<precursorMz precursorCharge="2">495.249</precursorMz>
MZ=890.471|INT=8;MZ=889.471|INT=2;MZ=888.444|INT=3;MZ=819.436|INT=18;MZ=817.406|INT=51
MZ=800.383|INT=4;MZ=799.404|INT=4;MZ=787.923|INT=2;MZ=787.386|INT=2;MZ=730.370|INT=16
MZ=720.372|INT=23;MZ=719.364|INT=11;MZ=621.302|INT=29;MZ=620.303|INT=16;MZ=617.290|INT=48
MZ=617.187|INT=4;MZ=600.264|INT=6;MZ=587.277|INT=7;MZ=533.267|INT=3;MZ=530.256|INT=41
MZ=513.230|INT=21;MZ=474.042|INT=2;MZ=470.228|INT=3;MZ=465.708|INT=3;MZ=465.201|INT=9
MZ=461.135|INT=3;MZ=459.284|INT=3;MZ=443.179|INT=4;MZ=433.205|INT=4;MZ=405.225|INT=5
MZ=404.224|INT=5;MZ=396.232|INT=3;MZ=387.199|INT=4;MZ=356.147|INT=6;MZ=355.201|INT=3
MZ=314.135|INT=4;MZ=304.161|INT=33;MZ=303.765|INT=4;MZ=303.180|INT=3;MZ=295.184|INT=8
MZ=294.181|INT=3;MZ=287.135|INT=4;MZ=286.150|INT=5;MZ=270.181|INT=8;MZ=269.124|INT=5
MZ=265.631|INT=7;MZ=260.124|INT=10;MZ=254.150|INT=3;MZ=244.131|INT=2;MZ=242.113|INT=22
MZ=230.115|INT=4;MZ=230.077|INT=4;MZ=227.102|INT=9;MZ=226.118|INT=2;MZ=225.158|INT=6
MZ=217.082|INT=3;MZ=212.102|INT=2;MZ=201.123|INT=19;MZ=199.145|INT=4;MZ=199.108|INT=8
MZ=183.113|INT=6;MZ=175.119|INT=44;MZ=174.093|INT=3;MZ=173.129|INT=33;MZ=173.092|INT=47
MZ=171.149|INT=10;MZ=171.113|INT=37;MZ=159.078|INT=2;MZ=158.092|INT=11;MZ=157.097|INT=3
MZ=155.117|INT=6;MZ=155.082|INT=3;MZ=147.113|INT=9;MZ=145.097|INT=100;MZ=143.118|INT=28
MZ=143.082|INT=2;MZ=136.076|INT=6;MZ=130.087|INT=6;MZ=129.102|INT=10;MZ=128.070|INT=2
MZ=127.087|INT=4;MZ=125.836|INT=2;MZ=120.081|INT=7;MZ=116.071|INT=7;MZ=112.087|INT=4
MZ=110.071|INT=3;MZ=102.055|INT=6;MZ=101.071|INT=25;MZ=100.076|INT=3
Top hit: TASLSPEER
Estimated probability: 99%
Modified residues: none
Elemental formula: C40H68N12O17
Calculated mass: 988.4825 Da
Share of listed intensity explained: 59%
Backbone bonds with an ion: 8 of 8
Protein match: Ubiquitin carboxyl-terminal hydrolase (Uch, P35122)
Protein positions: 122-130
Protein's organism: Drosophila melanogaster
Observed mass: 988.483 Da
Residues whose order the peaks leave open: none
Marked peaks: immonium E (102.06), immonium R-NH3 (112.09), a(2) (145.10), b(2)-H2O (155.08), y(1)-NH3 (158.09), internal-AS (159.08), b(2) (173.09), internal-SL-CO (173.13), y(1) (175.12), internal-SL-H2O (183.11), internal-PE-CO (199.11), internal-SL (201.12), internal-PE (227.10), b(3)-H2O (242.11), b(3) (260.12), y(4)²⁺ (265.63), y(2)-H2O (286.15), y(2)-NH3 (287.14), y(2) (304.16), internal-SPE (314.14), b(4)-H2O (355.20), internal-PEE (356.15), y(3) (433.21), internal-SPEE (443.18), y(4)-NH3 (513.23), y(4) (530.26), y(5)-NH3 (600.26), y(5) (617.29), y(6) (730.37), y(7)-H2O (799.40), y(7)-NH3 (800.38), y(7) (817.41), y(8) (888.44)
Looks chimeric with: VAVVSETQR/2 at m/z 494.77, with b(2) (171.11), b(3) (270.18), y(2) (303.18), y(3) (404.22), y(4) (533.27), y(5) (620.30), y(6) (719.36), y(8) (889.47)

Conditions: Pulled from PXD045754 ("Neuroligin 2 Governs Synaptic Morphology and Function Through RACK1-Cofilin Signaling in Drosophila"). In terms of species, the sample is from Drosophila melanogaster. The study asks how Drosophila Neuroligin 2 (DNlg2) controls F-actin assembly at the neuromuscular junction. Mass spectrometry was used to find DNlg2-interacting proteins. One experiment used GFP-Trap pull-down of EGFP-tagged DNlg2 against a GFP-only control. The other used GST pull-downs of the extracellular and intracellular DNlg2 fragments incubated with adult fly head lysate. Sample details: extract: affinity pull-down. Peptides were generated by digestion with trypsin. MS/MS on Q Exactive, fragmentation by HCD.